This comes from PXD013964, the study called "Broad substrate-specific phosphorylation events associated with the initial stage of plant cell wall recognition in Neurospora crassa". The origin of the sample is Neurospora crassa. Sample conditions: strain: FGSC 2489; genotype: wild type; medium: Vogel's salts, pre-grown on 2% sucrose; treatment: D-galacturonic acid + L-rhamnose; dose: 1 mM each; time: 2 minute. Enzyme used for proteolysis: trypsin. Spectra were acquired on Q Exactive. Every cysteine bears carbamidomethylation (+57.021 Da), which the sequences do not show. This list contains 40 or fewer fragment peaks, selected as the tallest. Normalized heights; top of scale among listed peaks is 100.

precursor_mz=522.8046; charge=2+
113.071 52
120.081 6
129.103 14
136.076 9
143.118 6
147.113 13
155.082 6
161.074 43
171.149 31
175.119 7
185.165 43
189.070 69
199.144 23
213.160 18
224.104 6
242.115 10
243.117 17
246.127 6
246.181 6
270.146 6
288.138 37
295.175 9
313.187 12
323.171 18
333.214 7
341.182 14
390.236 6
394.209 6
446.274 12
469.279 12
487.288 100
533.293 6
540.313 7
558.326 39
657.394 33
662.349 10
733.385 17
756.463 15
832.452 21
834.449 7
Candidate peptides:
  VIVATDLASR: very likely
Chemical formula: C45H81N13O15 | Matched intensity: 16% | Protein match: ATP-dependent RNA helicase mrh4, mitochondrial (drh-15, Q7SBR1) | Observed mass: 1043.595 Da | Stretches of unproven order: V1-I2, T5-D6, L7-S9
Fragment ions:
175.119 y1
446.274 y4
662.349 y6
733.385 y7
832.452 y8
213.160 b2
185.165 a2
Looks chimeric with: GMVVVAPGSVK/2 at m/z 522.30, with y1 147.113, b2 189.070, y2 246.181, b3 288.138, y3 333.214, y4 390.236, y5 487.288, y6 558.326, y7 657.394, y8 756.463